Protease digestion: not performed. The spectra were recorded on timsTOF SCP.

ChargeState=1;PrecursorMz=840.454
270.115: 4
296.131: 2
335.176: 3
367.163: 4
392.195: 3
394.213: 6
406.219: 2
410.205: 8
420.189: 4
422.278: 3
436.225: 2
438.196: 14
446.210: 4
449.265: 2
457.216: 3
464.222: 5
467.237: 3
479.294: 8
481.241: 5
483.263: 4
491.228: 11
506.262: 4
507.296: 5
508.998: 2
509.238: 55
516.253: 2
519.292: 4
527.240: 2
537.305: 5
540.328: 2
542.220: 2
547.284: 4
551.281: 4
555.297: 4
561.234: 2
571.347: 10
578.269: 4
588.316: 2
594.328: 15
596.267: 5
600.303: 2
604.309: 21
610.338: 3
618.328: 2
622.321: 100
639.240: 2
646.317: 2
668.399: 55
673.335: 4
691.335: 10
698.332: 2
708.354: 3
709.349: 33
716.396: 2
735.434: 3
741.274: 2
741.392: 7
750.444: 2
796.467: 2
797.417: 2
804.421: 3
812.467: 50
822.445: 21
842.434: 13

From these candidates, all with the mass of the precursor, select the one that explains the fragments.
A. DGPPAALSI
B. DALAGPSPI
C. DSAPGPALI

A, that is, DGPPAALSI. Looking at matched b and y ions, we get 7 for A, 1 for B and 2 for C.

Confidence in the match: 0.99
Annotation: b_7 622.32, b_6 509.24, y_7 668.40, b_8 709.35, b_7-18 604.31, precursor-18 822.45, a_7 594.33, b_5 438.20, b_6-18 491.23, b_8-18 691.34, y_6 571.35, a_5 410.21, a_6 481.24, PPAALS internal 537.31, b_5-18 420.19, b_4 367.16